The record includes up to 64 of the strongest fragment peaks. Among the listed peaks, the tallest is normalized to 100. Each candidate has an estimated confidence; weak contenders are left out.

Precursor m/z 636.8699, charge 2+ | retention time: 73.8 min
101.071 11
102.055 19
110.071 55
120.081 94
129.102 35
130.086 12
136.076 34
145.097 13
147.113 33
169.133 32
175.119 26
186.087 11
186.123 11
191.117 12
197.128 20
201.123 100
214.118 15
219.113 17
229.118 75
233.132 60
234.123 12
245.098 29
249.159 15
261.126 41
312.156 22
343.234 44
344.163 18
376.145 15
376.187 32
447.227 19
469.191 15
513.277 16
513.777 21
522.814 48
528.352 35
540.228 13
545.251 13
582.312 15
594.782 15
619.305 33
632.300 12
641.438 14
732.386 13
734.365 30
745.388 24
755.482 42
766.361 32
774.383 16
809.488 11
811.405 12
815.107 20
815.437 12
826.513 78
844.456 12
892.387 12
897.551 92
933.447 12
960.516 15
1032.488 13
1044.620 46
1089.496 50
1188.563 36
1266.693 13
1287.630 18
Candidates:
1. DLFAANIGKPVK - 0.99
Modified residues: none
Molecular formula: C59H97N15O16
Share of listed intensity explained: 53%
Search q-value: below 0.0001
Assigned peaks:
147.113	y1
343.234	y3
528.352	y5
641.438	y6
755.482	y7
826.513	y8
897.551	y9
1044.620	y10
522.814	y10^2
229.118	b2
376.187	b3
447.227	b4
632.300	b6
745.388	b7
129.102	y1-H2O
130.086	y1-NH3
809.488	y8-NH3
201.123	a2
169.133	internal PV-CO
186.087	internal AN
186.123	internal GK
191.117	internal FA-CO
197.128	internal PV
219.113	internal FA
120.081	imm. F

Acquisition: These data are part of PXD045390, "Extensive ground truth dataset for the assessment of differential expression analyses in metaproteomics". The digesting enzyme was trypsin. The instrument in this experiment was Orbitrap Exploris 480; ions were fragmented by HCD.